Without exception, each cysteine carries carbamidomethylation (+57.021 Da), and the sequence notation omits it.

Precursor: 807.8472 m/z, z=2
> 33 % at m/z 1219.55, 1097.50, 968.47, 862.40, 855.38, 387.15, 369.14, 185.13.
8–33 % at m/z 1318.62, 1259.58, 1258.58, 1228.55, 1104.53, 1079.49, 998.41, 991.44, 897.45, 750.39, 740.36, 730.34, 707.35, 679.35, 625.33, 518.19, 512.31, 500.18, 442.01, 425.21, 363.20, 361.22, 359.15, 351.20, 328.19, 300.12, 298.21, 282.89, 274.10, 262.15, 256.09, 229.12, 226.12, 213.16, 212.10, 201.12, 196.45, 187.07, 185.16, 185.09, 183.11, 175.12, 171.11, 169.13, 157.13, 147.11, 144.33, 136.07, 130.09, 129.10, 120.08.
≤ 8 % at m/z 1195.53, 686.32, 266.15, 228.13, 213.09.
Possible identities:
1) (ac)-AADSMEIDDSLYSR - 90%
Mods: acetylation on the N-terminus; Calculated mass: 1613.6879 Da; Mass error: -5.0 ppm; Matched intensity: 42%; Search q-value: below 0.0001; Organism: Sparus aurata; Observed mass: 1613.680 Da
Annotated peaks: y7 855.38, y8 968.47, y9 1097.50, b4-H2O 369.14, b4 387.15, b3 300.12, Y immonium 136.07, y5 625.33, y1 175.12, b2 185.09, internal ADS-H2O 256.09, y6 740.36, y2 262.15, y3 425.21, b5-H2O 500.18, internal ADS 274.10, y10 1228.55, y9-H2O 1079.49, b5 518.19, a4 359.15
Further peaks fit a co-eluting peptide: ALLVDLEPGTMDSVR/2 at m/z 808.42, with b2 185.13, b3 298.21, y3 361.22, b5 512.31, y8 862.40, y9 991.44, y10 1104.53, y11 1219.55, y12 1318.62

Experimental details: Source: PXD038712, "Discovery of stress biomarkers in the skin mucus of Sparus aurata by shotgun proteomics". Sample: Sparus aurata. Recorded for this sample: material: skin mucus; treatment: repeated net-handling. Digestion enzyme: trypsin. Recorded on Q Exactive.